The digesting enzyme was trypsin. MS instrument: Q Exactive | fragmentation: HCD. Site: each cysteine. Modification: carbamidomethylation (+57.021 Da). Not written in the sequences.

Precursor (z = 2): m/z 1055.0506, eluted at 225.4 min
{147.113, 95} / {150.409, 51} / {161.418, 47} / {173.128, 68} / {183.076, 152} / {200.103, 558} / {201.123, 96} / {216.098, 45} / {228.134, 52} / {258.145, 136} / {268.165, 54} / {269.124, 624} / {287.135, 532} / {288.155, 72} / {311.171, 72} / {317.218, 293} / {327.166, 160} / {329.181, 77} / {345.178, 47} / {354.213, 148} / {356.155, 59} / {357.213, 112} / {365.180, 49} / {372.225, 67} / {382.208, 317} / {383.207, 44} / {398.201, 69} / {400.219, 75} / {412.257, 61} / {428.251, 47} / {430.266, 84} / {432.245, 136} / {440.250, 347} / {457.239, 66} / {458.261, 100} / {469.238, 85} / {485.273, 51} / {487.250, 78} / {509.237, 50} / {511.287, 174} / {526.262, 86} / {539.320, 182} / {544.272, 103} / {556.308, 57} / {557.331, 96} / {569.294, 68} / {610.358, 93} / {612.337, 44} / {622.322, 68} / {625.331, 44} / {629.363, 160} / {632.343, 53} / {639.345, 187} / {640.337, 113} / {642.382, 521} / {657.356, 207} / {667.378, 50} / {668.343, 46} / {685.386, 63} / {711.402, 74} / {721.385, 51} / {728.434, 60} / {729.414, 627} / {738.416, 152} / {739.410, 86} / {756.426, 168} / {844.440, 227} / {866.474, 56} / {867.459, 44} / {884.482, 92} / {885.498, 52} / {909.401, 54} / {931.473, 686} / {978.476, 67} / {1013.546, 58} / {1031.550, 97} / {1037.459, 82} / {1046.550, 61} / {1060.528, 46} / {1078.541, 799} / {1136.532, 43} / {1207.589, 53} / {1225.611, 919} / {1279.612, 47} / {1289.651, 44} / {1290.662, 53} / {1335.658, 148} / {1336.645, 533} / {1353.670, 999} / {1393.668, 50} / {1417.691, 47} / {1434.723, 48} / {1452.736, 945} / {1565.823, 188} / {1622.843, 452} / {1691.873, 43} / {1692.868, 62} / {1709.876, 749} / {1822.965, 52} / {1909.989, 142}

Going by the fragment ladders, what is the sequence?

Charge 2+ and m/z 1055.0506 put the neutral mass of the precursor at 2108.087 Da.

y ladder as read from the C-terminus, with water plus a proton (19.018) as the base:
y1 147.113: +128.095 = K
y3 317.218: +170.105 = perhaps A + V, or G + L/I (order unknown)
y4 432.245: +115.027 = D
y6 642.382: +210.137 = perhaps L/I + P (order unknown)
y7 729.414: +87.032 = S
y8 844.440: +115.026 = D
y9 931.473: +87.033 = S
y10 1078.541: +147.068 = F
y11 1225.611: +147.070 = F
y12 1353.670: +128.059 = Q
y13 1452.736: +99.066 = V
y14 1565.823: +113.087 = L/I
y15 1622.843: +57.020 = G
y16 1709.876: +87.033 = S
y17 1822.965: +113.089 = L/I
y18 1909.989: +87.024 = S
Delta (MH+ - last y): 199.10 = perhaps A + Q (order unknown)

b ladder (N-terminus first), start = proton (1.007):
b2 200.103: +199.096 = perhaps A + Q (order unknown)
b3 287.135: +87.032 = S
b4 400.219: +113.084 = L/I
b5 487.250: +87.031 = S
b6 544.272: +57.022 = G
b7 657.356: +113.084 = L/I
b8 756.426: +99.070 = V
b9 884.482: +128.056 = Q
b10 1031.550: +147.068 = F

Result: [199.096]SLSGLVQFFSDS[210.137]D[170.105]K, incomplete where a mass is shown. Any L could be I.

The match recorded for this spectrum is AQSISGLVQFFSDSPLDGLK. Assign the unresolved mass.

199.096 Da is AQ, whose residues add up to 199.096.
210.137 Da is PL, whose residues add up to 210.137.
170.105 Da is GL, whose residues add up to 170.106.
Its calculated mass is 2108.079 Da, and the precursor gives 2108.087.

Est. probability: 0.99
Assigned peaks: 1353.67 y12; 1452.74 y13; 1225.61 y11; 1078.54 y10; 1709.88 y16; 931.47 y9; 729.41 y7; 269.12 b3-H2O; 200.10 b2; 1336.65 y12-NH3; 287.14 b3; 642.38 y6; 1622.84 y15; 382.21 b4-H2O; 317.22 y3; 844.44 y8; 657.36 b7; 1565.82 y14; 639.35 b7-H2O; 756.43 b8; 629.36 a7; 738.42 b8-H2O; 183.08 b2-NH3; 1335.66 y12-H2O; 1909.99 y18; 258.15 int(ISG); 432.25 y4; 357.21 int(SGLV); 544.27 b6; 1031.55 b10; 201.12 int(SI); 147.11 y1; 884.48 b9; 526.26 b6-H2O; 469.24 b5-H2O; 487.25 b5; 329.18 int(QSI); 400.22 b4; 711.40 y7-H2O; 288.16 int(SIS); 311.17 int(QSI-H2O); 173.13 int(SI-CO); 372.23 a4; 1692.87 y16-H2O 13C; 728.43 a8; 1013.55 b10-H2O; 866.47 b9-H2O; 1207.59 y11-H2O; 1822.97 y17; 228.13 int(VQ); 1434.72 y13-H2O; 345.18 int(SISG); 1060.53 y10-H2O; 216.10 int(QS); 867.46 b9-NH3; 1691.87 y16-H2O